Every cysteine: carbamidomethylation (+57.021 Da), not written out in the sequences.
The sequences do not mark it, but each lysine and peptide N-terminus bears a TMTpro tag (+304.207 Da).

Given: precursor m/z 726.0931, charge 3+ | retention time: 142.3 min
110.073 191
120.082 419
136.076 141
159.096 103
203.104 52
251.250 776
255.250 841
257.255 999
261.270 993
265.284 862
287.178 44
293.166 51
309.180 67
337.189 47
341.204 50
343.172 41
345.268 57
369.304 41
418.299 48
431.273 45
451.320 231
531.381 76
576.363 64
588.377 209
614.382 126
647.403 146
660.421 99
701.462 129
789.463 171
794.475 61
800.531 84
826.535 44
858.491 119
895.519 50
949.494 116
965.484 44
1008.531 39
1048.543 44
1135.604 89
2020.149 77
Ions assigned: 451.320 -> y1+; 588.377 -> y2+; 701.462 -> y3+; 800.531 -> y4+; 614.382 -> y8++; 418.299 -> b1+; 531.381 -> b2+; 660.421 -> b3+; 789.463 -> b4+; 949.494 -> b5+; 1135.604 -> b7+; 110.073 -> imm(H)
Match: LIEECVSQIVLHK
Assignment confidence: 0.99
Modified residues: only the fixed ones; Monoisotopic mass: 2175.2583 Da; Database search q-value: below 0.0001; Observed mass: 2175.257 Da; Order not shown by the fragments: V6-S7, Q8-I9

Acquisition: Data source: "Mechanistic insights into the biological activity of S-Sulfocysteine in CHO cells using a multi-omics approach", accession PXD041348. The sample under study is from Cricetulus griseus. Conditions of this sample: run type: fraction series; strain: CHO-K1 GS; material: cells; extract: tryptic peptides, high pH reversed-phase fraction; fraction: fraction 3. Digestion enzyme: trypsin. Data acquired on timsTOF Pro.